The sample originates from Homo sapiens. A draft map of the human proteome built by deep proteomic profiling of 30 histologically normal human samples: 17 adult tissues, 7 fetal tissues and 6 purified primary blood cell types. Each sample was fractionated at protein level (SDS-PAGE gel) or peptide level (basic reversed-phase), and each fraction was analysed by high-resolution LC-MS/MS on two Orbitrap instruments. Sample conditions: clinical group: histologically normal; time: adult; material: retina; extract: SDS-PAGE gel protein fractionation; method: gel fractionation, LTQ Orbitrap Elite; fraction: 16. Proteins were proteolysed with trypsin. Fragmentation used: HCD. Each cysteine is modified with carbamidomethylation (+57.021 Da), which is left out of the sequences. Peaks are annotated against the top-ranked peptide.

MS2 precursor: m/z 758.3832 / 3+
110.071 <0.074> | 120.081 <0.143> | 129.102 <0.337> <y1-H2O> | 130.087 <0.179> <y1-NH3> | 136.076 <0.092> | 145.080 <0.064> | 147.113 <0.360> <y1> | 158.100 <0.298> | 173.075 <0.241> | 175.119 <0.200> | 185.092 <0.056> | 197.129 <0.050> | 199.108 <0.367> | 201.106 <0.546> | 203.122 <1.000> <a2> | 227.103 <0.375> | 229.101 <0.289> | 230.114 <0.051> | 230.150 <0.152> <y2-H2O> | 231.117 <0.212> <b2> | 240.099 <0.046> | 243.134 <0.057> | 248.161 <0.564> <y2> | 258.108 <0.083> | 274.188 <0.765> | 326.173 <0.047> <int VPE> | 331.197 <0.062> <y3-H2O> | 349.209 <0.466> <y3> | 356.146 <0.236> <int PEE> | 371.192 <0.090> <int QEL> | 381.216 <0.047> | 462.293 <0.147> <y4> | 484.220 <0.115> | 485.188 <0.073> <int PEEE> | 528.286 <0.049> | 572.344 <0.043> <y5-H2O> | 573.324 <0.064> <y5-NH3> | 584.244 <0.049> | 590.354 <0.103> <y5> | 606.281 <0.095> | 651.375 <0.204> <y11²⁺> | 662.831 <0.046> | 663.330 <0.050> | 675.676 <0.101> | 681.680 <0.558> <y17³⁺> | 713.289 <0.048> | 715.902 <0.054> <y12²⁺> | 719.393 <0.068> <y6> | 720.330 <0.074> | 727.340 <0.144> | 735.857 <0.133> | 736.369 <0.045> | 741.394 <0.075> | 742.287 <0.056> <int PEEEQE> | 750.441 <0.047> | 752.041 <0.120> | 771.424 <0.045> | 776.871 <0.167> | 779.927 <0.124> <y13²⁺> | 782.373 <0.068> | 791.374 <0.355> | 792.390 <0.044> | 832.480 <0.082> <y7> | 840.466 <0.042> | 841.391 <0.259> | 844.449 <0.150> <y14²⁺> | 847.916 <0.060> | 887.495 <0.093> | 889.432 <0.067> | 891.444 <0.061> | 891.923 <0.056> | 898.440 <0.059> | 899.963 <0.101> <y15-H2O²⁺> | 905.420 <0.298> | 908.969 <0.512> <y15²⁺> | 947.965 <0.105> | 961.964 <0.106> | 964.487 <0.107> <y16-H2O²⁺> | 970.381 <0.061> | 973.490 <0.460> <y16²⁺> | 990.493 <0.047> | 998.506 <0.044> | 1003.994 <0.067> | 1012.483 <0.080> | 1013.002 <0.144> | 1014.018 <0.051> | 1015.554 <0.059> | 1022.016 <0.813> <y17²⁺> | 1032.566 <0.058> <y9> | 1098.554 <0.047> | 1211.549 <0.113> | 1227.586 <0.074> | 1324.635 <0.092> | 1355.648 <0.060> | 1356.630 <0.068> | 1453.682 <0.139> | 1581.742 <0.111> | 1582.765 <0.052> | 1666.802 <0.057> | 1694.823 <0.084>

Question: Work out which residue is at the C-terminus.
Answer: That is lysine (K).

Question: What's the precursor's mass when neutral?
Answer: 2272.128 Da. Working: subtract the proton mass 1.00728 from the m/z, then multiply by 3.

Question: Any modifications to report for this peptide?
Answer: Yes. To report: deamidation on Q12.

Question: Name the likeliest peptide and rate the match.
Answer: MVPEEEQELRAQ[Deamidated]LEQLTTK (99%)